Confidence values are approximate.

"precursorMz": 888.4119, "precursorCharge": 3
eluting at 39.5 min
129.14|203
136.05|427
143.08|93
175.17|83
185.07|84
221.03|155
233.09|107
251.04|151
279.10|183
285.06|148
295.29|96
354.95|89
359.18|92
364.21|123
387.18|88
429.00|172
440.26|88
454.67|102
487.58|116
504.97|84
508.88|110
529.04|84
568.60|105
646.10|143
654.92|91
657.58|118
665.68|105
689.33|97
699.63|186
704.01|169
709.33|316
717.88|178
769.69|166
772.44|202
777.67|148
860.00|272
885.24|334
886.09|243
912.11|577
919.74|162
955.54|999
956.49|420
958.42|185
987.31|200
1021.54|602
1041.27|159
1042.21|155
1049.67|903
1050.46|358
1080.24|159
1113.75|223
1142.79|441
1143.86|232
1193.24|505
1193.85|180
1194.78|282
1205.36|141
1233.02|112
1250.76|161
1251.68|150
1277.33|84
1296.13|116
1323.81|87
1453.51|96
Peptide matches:
* YDTGEGMSPLAQMEEERREHVAK [probable, 90%]
PTMs: none
Precursor mass error: +0.9 ppm
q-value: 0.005
Peak identities: 129.14 -> y1-18, 136.05 -> immonium Y, 251.04 -> a2, 279.10 -> b2, 885.24 -> b16^2, 912.11 -> y15^2, 955.54 -> y16^2, 1041.27 -> b18^2 or y18-17^2, 1049.67 -> y18^2, 1142.79 -> y20^2, 1193.24 -> y21^2

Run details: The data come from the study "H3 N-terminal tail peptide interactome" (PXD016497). Organism of origin: Xenopus laevis. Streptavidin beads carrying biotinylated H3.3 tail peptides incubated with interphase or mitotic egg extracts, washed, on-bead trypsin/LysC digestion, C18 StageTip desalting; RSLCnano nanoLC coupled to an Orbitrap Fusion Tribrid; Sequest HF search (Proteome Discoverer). The sample: material: egg extract; extract: biotinylated H3.3 N-terminal tail peptide pull-down, streptavidin beads. Proteolytic enzyme: trypsin. Peptides were fragmented with HCD. Expect fragment mass errors of up to 0.5 m/z.